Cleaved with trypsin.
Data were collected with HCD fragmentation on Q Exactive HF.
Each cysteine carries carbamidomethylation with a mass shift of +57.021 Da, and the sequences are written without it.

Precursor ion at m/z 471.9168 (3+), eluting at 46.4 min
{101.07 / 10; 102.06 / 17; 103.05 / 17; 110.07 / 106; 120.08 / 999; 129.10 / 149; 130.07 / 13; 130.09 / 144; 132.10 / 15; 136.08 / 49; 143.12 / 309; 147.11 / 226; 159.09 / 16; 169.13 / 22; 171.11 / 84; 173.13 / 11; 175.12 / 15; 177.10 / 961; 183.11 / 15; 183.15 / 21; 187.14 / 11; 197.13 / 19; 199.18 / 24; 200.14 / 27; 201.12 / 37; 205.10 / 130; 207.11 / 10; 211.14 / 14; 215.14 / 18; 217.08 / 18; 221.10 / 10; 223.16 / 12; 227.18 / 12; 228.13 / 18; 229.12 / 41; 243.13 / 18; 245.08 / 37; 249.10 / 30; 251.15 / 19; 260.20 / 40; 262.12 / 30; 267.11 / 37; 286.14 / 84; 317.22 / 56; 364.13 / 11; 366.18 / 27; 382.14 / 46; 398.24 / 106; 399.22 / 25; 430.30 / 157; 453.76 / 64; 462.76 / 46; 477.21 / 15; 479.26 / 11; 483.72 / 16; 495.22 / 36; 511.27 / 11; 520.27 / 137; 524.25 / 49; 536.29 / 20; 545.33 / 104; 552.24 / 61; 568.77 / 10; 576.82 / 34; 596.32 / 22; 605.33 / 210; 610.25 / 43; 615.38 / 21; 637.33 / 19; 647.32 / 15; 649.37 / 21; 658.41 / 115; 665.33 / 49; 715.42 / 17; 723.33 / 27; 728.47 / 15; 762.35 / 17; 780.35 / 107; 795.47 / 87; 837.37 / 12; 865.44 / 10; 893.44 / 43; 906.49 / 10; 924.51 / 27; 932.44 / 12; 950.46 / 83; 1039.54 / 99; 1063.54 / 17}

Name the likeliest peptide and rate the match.
#1 GFGIDEHIDLGIK (prob. 0.99)

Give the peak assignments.
120.08 F immonium
177.10 a2
143.12 int(GI-CO)
147.11 y1
605.33 y11^2+
430.30 y4
129.10 y1-H2O
130.09 y1-NH3
520.27 y9^2+
205.10 b2
658.41 y6
398.24 y7^2+
110.07 H immonium
545.33 y5
1039.54 y9
795.47 y7
286.14 int(GID)
171.11 int(GI)
453.76 y8-H2O^2+
317.22 y3
382.14 int(DEH)
462.76 y8^2+
229.12 int(ID)
260.20 y2
245.08 int(DE)
201.12 int(ID-CO)
267.11 int(EH)
495.22 int(IDEH)
576.82 y10^2+
262.12 b3
249.10 int(EH-H2O)
924.51 y8
366.18 int(HID)
399.22 int(IDLG)
596.32 y11-H2O^2+
251.15 int(HI)
217.08 int(DE-CO)
102.06 E immonium
483.72 b9-H2O^2+
223.16 int(HI-CO)
479.26 int(HIDL)
511.27 y9-H2O^2+
364.13 int(DEH-H2O)
568.77 b11-H2O^2+

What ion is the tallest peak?
The signal at m/z 120.08 is annotated F immonium: the immonium ion of phenylalanine.

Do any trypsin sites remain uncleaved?
No missed cleavages.